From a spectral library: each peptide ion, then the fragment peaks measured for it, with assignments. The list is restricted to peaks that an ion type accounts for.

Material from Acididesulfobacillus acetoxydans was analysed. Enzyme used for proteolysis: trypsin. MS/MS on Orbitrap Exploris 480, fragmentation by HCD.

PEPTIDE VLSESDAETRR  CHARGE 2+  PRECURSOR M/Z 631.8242
112.0874 15 immonium R-NH3
175.1198 56 y1
185.1657 100 a2
213.1608 54 b2
217.0831 15 internal SE
300.1933 12 b3
316.6789 83 y5++
415.2452 7 y3-NH3
417.7094 54 y7++
419.1440 13 internal SESD
432.2706 26 y3
482.2315 8 y8++
516.7385 7 y9-H2O++
525.7471 70 y9++
544.2825 9 y4-NH3
582.2893 58 y10++
613.2800 7 b6-H2O
615.3261 13 y5-NH3
622.8184 90 precursor-H2O++
730.3521 12 y6-NH3
747.3783 6 y6
817.3847 30 y7-NH3
834.4081 17 y7
946.4281 17 y8-NH3
1032.4734 10 y9-H2O
1033.4601 84 y9-NH3
1050.4852 43 y9
1088.5311 27 b10
1146.5431 12 y10-NH3
ID confidence: 99%

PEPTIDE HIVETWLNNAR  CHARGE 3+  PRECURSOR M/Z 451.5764
110.0717 15 immonium H
159.0924 71 immonium W
175.1194 11 y1
223.1562 18 a2
246.1578 5 y2
251.1514 24 b2
294.1684 3 y5++
332.2088 6 b3-H2O
343.1759 3 y3-NH3
350.2212 8 b3
360.2007 13 y3
457.2167 13 y4-NH3
474.2439 100 y4
479.2627 15 b4
562.3019 24 b5-H2O
570.3004 9 y5-NH3
580.3105 24 b5
587.3284 63 y5
738.3978 7 a6
748.3824 11 b6-H2O
766.3887 13 b6
773.4101 7 y6
ID confidence: 99%

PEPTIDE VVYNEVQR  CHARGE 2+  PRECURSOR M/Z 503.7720
136.0764 17 immonium Y
171.1503 53 a2
175.1197 11 y1
199.1451 18 b2
229.1200 4 internal EV
303.1790 5 y2
402.2498 7 y3
531.2902 12 y4
645.3334 28 y5
791.3749 6 y6-NH3
808.3994 100 y6
907.4712 13 y7
ID confidence: 99%

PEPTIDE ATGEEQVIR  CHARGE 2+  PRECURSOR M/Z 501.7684
145.0976 30 a2
158.0934 14 y1-NH3
173.0930 24 b2
175.1200 88 y1
212.1050 11 b3-H2O
288.2046 9 y2
466.2502 11 y8++
515.3347 23 y4
644.3759 36 y5
773.4194 17 y6
830.4418 100 y7
ID confidence: 99%